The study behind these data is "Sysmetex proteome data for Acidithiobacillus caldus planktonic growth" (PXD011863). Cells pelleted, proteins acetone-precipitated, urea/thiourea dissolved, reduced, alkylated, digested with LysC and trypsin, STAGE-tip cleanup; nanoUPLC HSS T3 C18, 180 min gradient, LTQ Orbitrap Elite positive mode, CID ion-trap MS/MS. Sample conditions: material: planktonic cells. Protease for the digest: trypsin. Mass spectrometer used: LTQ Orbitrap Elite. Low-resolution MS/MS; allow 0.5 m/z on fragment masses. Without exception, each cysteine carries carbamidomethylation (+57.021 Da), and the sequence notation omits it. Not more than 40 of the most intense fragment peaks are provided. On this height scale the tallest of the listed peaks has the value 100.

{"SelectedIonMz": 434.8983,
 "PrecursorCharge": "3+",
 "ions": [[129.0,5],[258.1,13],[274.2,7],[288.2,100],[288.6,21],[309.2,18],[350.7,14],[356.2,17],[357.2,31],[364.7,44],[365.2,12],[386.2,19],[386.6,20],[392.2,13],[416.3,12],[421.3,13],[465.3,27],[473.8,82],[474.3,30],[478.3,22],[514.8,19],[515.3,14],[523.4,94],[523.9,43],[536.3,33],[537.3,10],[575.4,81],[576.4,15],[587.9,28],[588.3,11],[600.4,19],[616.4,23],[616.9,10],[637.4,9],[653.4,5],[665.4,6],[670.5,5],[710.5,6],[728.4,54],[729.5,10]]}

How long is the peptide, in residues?
Number of residues: 12.

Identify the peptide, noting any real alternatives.
AGEVDKQPGFVR
Chance of being right: 0.99

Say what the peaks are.
m/z 274.2: y2
m/z 421.3: y3
m/z 478.3: y4
m/z 575.4: y5
m/z 288.2: y5^2
m/z 416.3: y7^2
m/z 473.8: y8^2
m/z 523.4: y9^2
m/z 587.9: y10^2
m/z 616.4: y11^2
m/z 129.0: b2
m/z 258.1: b3
m/z 357.2: b4
m/z 600.4: b6
m/z 728.4: b7
m/z 364.7: b7^2
m/z 515.3: b10^2
m/z 710.5: b7-H2O
m/z 576.4: y5 iso1
m/z 729.5: b7 iso1

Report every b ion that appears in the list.
b2, b3, b4, b6, b7 and b10.